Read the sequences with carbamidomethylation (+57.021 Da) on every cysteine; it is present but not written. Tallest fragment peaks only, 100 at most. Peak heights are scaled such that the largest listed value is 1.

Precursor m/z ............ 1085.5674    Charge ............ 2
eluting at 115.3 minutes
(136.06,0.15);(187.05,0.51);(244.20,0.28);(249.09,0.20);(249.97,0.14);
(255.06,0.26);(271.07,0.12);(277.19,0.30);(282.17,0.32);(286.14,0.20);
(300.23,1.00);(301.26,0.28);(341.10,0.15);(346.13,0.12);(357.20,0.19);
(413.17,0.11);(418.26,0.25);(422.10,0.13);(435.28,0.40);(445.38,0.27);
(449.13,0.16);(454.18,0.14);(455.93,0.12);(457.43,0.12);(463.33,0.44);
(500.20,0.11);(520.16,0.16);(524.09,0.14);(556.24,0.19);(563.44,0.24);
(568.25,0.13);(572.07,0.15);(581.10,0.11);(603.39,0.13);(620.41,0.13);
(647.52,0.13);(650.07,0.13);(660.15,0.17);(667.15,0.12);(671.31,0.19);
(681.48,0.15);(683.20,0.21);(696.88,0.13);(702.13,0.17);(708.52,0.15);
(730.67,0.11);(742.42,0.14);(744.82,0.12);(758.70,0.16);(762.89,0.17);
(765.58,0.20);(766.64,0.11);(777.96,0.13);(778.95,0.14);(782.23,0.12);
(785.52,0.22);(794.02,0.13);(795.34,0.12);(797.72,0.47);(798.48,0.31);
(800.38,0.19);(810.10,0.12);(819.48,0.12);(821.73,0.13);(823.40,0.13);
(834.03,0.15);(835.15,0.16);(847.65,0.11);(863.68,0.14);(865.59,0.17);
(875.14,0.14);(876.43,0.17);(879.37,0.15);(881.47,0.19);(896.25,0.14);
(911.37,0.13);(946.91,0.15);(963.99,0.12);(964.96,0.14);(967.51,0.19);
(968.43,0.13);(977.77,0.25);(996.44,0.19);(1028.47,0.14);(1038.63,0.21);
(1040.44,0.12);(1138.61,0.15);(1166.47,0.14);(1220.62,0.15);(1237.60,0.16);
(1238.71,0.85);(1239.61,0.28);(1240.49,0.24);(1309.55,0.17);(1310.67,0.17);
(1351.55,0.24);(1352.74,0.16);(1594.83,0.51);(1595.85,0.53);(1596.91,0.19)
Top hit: SVLYIPGMAPLNNEDVVNPK
Confidence in the match: 0.99
Theoretical neutral mass: 2169.1140 Da; Precursor mass error: +2.9 ppm; Backbone bonds with an ion: 11 of 19; From protein: DNA-directed RNA polymerase (A0A3Q7H7Q7); Location: 378-397; Observed mass: 2169.120 Da
Peak labels: Imm-Y (136.06); b2 (187.05); y2 (244.20); b3-H2O (282.17); b3 (300.23); a4 (435.28); y4 (457.43); b4 (463.33); y5 (556.24); y6 (671.31); y15^2 (797.72); y7 (800.38); y9 (1028.47); y11-H2O (1220.62); y11 (1238.71); y11 13C (1239.61); y15 (1594.83); y15 13C (1595.85)

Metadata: In terms of species, the sample is from Solanum lycopersicum. Recorded for this sample: strain: Micro-Tom; material: fruit plastoglobules. enzyme=trypsin. Mass spectrometer used: Orbitrap Exploris 480. Fragments were measured at unit resolution, so match them within 0.5 m/z.